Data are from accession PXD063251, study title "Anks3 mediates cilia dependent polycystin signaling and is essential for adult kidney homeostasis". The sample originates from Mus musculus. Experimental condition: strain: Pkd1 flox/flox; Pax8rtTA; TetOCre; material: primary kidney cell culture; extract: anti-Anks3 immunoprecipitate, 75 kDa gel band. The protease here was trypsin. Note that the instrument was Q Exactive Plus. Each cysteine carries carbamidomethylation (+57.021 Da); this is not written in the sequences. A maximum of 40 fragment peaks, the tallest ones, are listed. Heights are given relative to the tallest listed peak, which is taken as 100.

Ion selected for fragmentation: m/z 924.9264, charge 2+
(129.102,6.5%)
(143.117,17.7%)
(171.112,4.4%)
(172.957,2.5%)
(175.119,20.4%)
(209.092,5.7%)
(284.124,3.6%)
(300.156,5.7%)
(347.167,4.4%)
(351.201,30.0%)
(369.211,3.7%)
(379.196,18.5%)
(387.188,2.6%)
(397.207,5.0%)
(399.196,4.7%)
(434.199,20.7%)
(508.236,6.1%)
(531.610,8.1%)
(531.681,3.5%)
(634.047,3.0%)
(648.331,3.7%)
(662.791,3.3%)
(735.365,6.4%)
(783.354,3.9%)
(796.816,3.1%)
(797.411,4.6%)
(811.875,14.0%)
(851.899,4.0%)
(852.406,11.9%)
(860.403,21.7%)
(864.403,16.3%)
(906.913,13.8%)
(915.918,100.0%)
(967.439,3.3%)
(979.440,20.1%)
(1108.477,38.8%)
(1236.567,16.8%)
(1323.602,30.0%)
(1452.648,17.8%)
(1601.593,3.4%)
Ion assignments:
m/z 175.119: y(1) +R
m/z 347.167: y(3) +GD
m/z 434.199: y(4) +S
m/z 648.331: y(6) +TI
m/z 735.365: y(7) +S
m/z 864.403: y(8) +E
m/z 979.440: y(9) +D
m/z 1108.477: y(10) +E
m/z 1236.567: y(11) +K
m/z 1323.602: y(12) +S
m/z 1452.648: y(13) +E
m/z 811.875: y(15)++ +GL
m/z 860.403: y(16)++ +P
m/z 284.124: b(3) +EPG
m/z 397.207: b(4) +L
m/z 851.899: y(16)-NH3++
m/z 209.092: b(2)-H2O
m/z 379.196: b(4)-H2O
m/z 508.236: b(5)-H2O
m/z 852.406: b(8)-H2O
m/z 967.439: b(9)-H2O
m/z 369.211: a(4)
m/z 915.918: parent-H2O++
m/z 143.117: int GL-CO
m/z 171.112: int GL
m/z 300.156: int GLE
m/z 387.188: int GLES
Shortlist:
- EPGLESKEDESTISGDR, 99%
Chemical formula: C74H121N21O34 | Monoisotopic mass: 1847.8385 Da | Precursor error: -0.1 ppm | Intensity explained: 82% | Cleavages seen: 14 of 16 | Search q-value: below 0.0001